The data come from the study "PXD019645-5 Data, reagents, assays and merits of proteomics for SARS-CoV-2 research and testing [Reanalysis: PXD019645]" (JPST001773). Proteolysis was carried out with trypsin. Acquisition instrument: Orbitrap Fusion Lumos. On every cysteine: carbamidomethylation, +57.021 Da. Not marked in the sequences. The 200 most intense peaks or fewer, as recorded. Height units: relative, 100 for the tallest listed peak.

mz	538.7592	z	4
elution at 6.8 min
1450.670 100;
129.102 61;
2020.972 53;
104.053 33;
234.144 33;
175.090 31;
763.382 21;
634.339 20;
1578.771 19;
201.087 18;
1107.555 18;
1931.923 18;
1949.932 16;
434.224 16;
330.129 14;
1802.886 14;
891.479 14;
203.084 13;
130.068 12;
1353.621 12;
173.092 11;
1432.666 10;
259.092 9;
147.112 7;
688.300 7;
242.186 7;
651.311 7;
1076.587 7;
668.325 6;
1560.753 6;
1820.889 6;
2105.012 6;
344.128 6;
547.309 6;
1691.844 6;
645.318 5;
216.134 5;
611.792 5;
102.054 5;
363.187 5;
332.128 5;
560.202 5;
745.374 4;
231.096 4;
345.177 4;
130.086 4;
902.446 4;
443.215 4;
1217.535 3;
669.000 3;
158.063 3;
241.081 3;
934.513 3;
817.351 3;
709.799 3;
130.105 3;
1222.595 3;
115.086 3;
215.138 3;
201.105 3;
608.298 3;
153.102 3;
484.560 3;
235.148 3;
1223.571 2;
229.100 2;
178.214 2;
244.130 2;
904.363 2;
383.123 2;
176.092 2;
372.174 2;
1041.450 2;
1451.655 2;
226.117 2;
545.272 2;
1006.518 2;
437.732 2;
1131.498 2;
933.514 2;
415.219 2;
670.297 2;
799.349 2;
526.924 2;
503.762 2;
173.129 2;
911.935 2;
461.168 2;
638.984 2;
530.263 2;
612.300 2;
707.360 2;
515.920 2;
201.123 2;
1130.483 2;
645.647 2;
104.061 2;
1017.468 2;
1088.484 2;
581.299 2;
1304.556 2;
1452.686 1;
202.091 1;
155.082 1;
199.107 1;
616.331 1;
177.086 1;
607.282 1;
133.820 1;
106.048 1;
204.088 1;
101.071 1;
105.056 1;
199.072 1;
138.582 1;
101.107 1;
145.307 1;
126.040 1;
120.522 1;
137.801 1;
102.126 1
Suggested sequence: MAEELKPMDTDKESIAESK (prob. 99%)
Mods: none
Mass error: +0.1 ppm
Explained intensity: 83%
Bonds covered: 18 of 18
Stretches of unproven order: none
Peaks accounted for:
- y1, 147.112
- y2, 234.144
- y3, 363.187
- y4, 434.224
- y5, 547.309
- y6, 634.339
- y7, 763.382
- y8, 891.479
- y9^2+, 503.762
- y10, 1107.555
- y11^2+, 611.792
- y12, 1353.621
- y13, 1450.670
- y14, 1578.771
- y14^3+, 526.924
- y15, 1691.844
- y16, 1820.889
- y17, 1949.932
- y18, 2020.972
- b2, 203.084
- b3, 332.128
- b4, 461.168
- y1-18, 129.102
- y1-17, 130.086
- y2-18, 216.134
- y3-18, 345.177
- y3-18^2+, 173.092
- y6-18, 616.331
- y7-18, 745.374
- y8-17^2+, 437.732
- y10-18^2+, 545.272
- y13-18, 1432.666
- y14-18, 1560.753
- y16-18, 1802.886
- y16-17^2+, 902.446
- y17-18, 1931.923
- a2, 175.090
- internal-SI-28, 173.129
- internal-AE, 201.087
- internal-PM-28, 201.105
- internal-SI, 201.123
- internal-PM, 229.100
- internal-EE-28, 231.096
- internal-EE-18, 241.081
- internal-LK, 242.186
- internal-DK, 244.130
- internal-EE, 259.092
- internal-AEE, 330.129
- internal-PMD, 344.128
- internal-EEL, 372.174
- internal-AEEL, 443.215
- internal-PMDTD, 560.202
- internal-PMDTDK, 688.300
- K immonium, 101.107
- E immonium, 102.054
- M immonium, 104.053
- M immonium iso1, 105.056
- y1-18 iso1, 130.105
- a2 iso1, 176.092
- internal-AE iso1, 202.091
- b2 iso1, 204.088
- y2 iso1, 235.148
- y11^2+ iso1, 612.300